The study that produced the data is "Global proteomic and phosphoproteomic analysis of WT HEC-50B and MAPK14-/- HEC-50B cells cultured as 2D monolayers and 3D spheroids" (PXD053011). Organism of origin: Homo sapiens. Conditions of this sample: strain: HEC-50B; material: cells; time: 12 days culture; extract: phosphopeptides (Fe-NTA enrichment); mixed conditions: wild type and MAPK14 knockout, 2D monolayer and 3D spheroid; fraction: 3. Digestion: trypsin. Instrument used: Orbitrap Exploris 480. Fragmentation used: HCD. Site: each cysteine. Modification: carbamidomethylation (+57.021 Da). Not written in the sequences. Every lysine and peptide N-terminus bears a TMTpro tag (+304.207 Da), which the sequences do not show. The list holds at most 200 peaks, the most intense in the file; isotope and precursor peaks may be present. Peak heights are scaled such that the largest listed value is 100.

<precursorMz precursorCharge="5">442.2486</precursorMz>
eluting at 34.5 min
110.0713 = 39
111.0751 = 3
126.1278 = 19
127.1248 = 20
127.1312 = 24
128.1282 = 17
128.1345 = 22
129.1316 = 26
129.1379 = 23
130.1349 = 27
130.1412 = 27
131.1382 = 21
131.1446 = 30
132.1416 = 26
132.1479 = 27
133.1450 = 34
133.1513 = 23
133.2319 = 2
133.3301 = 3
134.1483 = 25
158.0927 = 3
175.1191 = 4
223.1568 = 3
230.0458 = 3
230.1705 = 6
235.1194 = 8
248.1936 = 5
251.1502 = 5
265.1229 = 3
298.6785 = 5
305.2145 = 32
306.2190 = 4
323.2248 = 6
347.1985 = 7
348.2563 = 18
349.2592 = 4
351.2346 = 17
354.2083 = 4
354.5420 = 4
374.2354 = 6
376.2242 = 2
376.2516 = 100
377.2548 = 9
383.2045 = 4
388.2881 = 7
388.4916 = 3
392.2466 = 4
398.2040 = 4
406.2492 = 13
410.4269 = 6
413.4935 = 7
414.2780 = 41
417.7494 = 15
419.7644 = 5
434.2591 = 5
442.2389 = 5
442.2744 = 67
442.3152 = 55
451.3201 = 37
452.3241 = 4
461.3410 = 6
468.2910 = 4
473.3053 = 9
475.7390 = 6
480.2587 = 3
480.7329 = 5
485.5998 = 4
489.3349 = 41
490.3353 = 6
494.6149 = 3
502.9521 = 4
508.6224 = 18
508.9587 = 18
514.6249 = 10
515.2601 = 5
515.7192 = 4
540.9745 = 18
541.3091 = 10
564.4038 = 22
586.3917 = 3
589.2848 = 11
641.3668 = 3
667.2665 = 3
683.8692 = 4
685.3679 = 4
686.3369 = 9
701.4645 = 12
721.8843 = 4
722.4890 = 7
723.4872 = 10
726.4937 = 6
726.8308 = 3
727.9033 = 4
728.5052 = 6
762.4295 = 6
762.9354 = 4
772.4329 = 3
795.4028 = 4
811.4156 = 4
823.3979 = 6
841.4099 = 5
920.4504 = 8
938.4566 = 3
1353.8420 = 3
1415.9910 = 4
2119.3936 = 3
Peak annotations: {"110.0713": "imm(H)", "111.0751": "imm(H) 13C", "126.1278": "tag reporter", "127.1248": "tag reporter", "127.1312": "tag reporter", "128.1282": "tag reporter", "128.1345": "tag reporter", "129.1316": "tag reporter", "129.1379": "tag reporter", "130.1349": "tag reporter", "130.1412": "tag reporter", "131.1382": "tag reporter", "131.1446": "tag reporter", "132.1416": "tag reporter", "132.1479": "tag reporter", "133.1450": "tag reporter", "133.1513": "tag reporter", "134.1483": "tag reporter", "223.1568": "int HL-CO", "235.1194": "int PH", "251.1502": "int HL", "305.2145": "intact tag", "306.2190": "intact tag 13C", "348.2563": "a1", "349.2592": "a1 13C", "351.2346": "y3^2", "376.2516": "b1", "377.2548": "b1 13C", "383.2045": "int PER", "419.7644": "y4^2", "451.3201": "y1", "452.3241": "y1 13C", "461.3410": "a2", "468.2910": "y5^2", "480.2587": "int PPER", "489.3349": "b2", "490.3353": "b2 13C", "564.4038": "y2", "586.3917": "b3", "701.4645": "y3", "762.4295": "y10-H3PO4^2", "762.9354": "y10-H3PO4^2 13C", "811.4156": "y10^2"}
Plausible peptides: {"AIPPERHS[Phospho]PHHLK": 0.99}
Modified residues: phosphorylation on S8; Theoretical neutral mass: 2206.2022 Da; Mass error: +2.0 ppm; Share of listed intensity explained: 60%; Cleavages seen: 8 of 12; Protein match: Nuclear receptor corepressor 2 (NCOR2, Q9Y618); Position in protein: 1334-1346; Observed mass: 2206.207 Da; Order taken from the database: P4-S8